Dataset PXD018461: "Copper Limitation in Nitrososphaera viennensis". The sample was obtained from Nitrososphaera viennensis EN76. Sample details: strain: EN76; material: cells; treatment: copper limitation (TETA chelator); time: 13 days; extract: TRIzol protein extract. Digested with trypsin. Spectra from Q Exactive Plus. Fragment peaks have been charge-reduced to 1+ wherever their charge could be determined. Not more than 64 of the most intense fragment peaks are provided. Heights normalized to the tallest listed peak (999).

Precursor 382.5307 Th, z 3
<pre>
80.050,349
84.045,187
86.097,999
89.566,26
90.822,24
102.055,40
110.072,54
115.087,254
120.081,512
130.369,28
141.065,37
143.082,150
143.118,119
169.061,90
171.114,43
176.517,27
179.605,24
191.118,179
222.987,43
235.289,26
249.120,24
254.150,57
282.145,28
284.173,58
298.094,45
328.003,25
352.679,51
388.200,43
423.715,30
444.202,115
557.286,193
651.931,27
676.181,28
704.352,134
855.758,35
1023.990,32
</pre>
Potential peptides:
1. EGIAAFLC(+57.02)HK (99%)
Mods: carbamidomethylation on C8 | Formula: C51H80N14O14S | Calculated monoisotopic mass: 1144.5699 Da | Mass error: +0.3 ppm | Share of listed intensity explained: 75% | Precursor neutral mass: 1144.570 Da
Fragment ions: 84.045 imm(E-H2O), 86.097 imm(L/I), 102.055 a1, 110.072 imm(H), 115.087 int AA-CO, 120.081 imm(F), 143.082 int AA, 143.118 int GI-CO, 169.061 b2-H2O, 171.114 int GI, 282.145 b3-H2O, 284.173 y2, 352.679 y5^2+, 388.200 y6^2+, 423.715 y7^2+, 444.202 y3, 557.286 y4, 704.352 y5